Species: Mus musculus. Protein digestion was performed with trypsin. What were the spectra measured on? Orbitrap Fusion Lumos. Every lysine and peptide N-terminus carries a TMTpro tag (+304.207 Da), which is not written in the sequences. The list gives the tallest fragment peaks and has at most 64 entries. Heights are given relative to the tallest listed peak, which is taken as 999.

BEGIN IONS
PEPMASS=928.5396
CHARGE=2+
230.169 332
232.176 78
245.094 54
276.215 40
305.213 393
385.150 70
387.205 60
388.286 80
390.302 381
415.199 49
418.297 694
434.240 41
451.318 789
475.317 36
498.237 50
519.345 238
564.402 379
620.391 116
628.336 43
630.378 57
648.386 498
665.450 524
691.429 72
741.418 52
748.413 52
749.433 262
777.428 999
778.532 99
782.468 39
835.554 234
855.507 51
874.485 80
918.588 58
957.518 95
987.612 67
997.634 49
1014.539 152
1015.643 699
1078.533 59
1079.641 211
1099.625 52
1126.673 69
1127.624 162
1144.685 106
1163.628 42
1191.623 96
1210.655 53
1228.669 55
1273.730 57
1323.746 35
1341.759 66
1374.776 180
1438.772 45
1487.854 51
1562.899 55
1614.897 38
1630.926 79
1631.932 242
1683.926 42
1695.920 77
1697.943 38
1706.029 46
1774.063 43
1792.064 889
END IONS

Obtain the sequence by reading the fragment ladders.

The precursor at m/z 928.5396 with charge 2+ has a neutral mass of 1855.065 Da.

The y ions, taken from the C-terminus, build up from water plus a proton (19.018):
y1 451.318: +432.300 = K(+304.21)
y2 564.402: +113.084 = L/I
y3 665.450: +101.048 = T
y4 778.532: +113.082 = L/I
y5 835.554: +57.022 = G
y7 1079.641: +244.087 = perhaps D + E, or M(+15.99) + P (order unknown)
y? 1438.772: +359.131 = an unread stretch
From the last y ion to the intact peptide (MH+): 417.30 = L/I with the terminal +304.21

From a start of one proton (1.007), the b ions read from the N-terminal end:
b1 418.297: +417.290 = L/I with the terminal +304.21
b2 519.345: +101.048 = T
b3 648.386: +129.041 = E
b4 777.428: +129.042 = E
b5 874.485: +97.057 = P
b7 1078.533: +204.048 = perhaps C + T, or G + M(+15.99) (order unknown)
b8 1191.623: +113.090 = L/I
How far from the last b ion to MH+ minus water? 646.44 = an unread stretch

From b 874.485, y 835.554 and the neutral mass: 147.04 = M(+15.99)

Answer: the peptide is ITEEPM(ox)GITLK, with calculated mass 1855.062 Da. The mass differences alone cannot distinguish L from I.

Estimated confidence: 0.99
Matched peaks: [(451.318, "y_1"), (564.402, "y_2"), (665.450, "y_3"), (778.532, "y_4"), (835.554, "y_5"), (1079.641, "y_7"), (1438.772, "y_10"), (418.297, "b_1"), (519.345, "b_2"), (648.386, "b_3"), (777.428, "b_4"), (874.485, "b_5"), (1078.533, "b_7"), (1191.623, "b_8"), (918.588, "y_6-CH4SO"), (1015.643, "y_7-CH4SO"), (1144.685, "y_8-CH4SO"), (1273.730, "y_9-CH4SO"), (1374.776, "y_10-CH4SO"), (630.378, "b_3-H2O"), (957.518, "b_6-CH4SO"), (1014.539, "b_7-CH4SO"), (1127.624, "b_8-CH4SO"), (1228.669, "b_9-CH4SO"), (1341.759, "b_10-CH4SO"), (390.302, "a_1"), (620.391, "a_3"), (749.433, "a_4"), (1163.628, "a_8"), (245.094, "int. PM(ox)"), (415.199, "int. PM(ox)GI"), (305.213, "tag ion")]